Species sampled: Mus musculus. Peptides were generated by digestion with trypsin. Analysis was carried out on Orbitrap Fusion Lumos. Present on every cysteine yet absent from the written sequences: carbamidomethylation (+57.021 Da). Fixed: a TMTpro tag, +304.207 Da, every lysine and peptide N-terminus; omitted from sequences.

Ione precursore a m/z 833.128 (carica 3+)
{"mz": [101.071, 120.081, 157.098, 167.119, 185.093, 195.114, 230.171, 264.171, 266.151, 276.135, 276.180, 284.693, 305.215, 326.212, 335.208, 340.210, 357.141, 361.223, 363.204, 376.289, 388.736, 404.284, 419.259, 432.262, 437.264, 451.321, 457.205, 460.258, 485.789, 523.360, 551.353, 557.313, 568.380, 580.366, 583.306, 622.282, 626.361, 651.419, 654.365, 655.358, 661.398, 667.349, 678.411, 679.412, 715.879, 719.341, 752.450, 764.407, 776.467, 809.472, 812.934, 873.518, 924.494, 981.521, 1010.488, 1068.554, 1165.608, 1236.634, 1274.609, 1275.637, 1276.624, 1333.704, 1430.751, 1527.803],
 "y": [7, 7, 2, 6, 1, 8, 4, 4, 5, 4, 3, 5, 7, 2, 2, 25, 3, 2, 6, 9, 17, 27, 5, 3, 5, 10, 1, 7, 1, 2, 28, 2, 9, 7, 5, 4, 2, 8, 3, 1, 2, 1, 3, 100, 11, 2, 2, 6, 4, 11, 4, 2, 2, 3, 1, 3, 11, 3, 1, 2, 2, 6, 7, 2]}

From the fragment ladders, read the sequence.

The precursor ion (m/z 833.128, charge 3+) has a neutral mass of 2496.362 Da.

Starting from water plus a proton (19.018), the y series reads from the C-terminus:
y1 451.321: +432.303 = K(+304.21)
y2 580.366: +129.045 = E
y4 752.450: +172.084 = maybe A + T; order not shown
y5 809.472: +57.022 = G
y6 924.494: +115.022 = D
y7 981.521: +57.027 = G
y8 1068.554: +87.033 = S
y9 1165.608: +97.054 = P
y10 1236.634: +71.026 = A
y11 1333.704: +97.070 = P
y12 1430.751: +97.047 = P
y13 1527.803: +97.052 = P
Difference between MH+ and the last y ion: 969.57 = a gap (residues unknown)

b ions, from the N-terminus, starting at a proton (1.007):
b1 404.284: +403.277 = V with the terminal +304.21
b2 551.353: +147.069 = F
b3 679.412: +128.059 = Q
b4 776.467: +97.055 = P
b5 873.518: +97.051 = P

Joining the ladders at b 873.518 and y 1527.803: 97.06 = P

Putting the steps together: VFQPPPPPPAPSGDG[172.084]EK. This is not a full sequence.

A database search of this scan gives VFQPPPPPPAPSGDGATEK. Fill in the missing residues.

172.084: AT, 172.085 by calculation
The peptide's calculated mass is 2496.351 Da.

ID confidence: 0.99
Interpreted peaks:
  101.071 Imm-Q
  120.081 Imm-F
  157.098 PS-CO internal
  167.119 PP-CO internal
  185.093 PS internal
  195.114 PP internal
  266.151 PPA internal
  276.135 FQ internal
  305.215 cleaved tag
  357.141 PSGD internal
  363.204 PPPA internal
  376.289 a1
  404.284 b1
  451.321 y1
  460.258 PPPPA internal
  523.360 a2
  551.353 b2
  557.313 PPPPPA internal
  580.366 y2
  583.306 y9^2
  651.419 a3
  661.398 b3-H2O
  667.349 y11^2
  679.412 b3
  715.879 y12^2
  752.450 y4
  764.407 y13^2
  776.467 b4
  809.472 y5
  812.934 y14^2
  873.518 b5
  924.494 y6
  981.521 y7
  1068.554 y8
  1165.608 y9
  1236.634 y10
  1333.704 y11
  1430.751 y12
  1527.803 y13